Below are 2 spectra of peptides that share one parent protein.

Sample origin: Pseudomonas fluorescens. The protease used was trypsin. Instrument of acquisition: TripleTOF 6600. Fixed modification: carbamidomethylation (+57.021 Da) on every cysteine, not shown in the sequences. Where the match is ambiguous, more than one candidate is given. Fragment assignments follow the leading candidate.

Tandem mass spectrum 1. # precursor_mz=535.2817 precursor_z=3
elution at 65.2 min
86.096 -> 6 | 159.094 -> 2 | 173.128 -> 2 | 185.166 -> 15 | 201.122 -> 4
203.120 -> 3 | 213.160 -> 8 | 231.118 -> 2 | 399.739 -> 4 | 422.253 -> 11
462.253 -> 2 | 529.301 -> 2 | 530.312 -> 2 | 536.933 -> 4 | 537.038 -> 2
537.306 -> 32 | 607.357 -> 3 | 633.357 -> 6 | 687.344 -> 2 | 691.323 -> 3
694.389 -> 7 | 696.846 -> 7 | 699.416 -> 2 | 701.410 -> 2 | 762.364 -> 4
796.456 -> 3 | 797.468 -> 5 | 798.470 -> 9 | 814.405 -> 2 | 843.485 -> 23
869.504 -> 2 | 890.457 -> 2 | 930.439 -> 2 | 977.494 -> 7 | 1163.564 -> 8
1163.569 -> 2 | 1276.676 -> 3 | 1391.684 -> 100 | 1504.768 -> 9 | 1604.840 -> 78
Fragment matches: L/I immonium (86.10), W immonium (159.09), a2 (185.17), b2 (213.16), y4 (462.25), y12-H2O^2 (687.34), y6 (691.32), y7 (762.36), y8 (890.46), y9 (977.49), y10 (1163.57), y12 (1391.68), y13 (1504.77)
Putative IDs:
#1 VIDLWSKANDEVSK (confidence 0.99)

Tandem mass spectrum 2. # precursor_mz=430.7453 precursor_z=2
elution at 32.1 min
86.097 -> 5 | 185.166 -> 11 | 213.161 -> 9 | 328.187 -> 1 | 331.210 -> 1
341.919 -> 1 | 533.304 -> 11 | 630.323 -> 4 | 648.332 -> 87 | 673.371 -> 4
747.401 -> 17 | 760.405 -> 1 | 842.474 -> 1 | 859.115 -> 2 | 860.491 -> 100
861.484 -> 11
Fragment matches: L/I immonium (86.10), a2 (185.17), b2 (213.16), b3 (328.19), y3 (331.21), y5 (533.30), y6-H2O (630.32), y6 (648.33), y7 (747.40)
Putative IDs:
#1 IVDTTVGR (confidence 0.99)

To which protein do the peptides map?
DNA-directed RNA polymerase subunit beta' (rpoC, Q3K5Y2).

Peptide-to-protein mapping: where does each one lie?
IVDTTVGR (569-576), VIDLWSKANDEVSK (682-695).

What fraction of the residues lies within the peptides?
22/1399 residues (2%).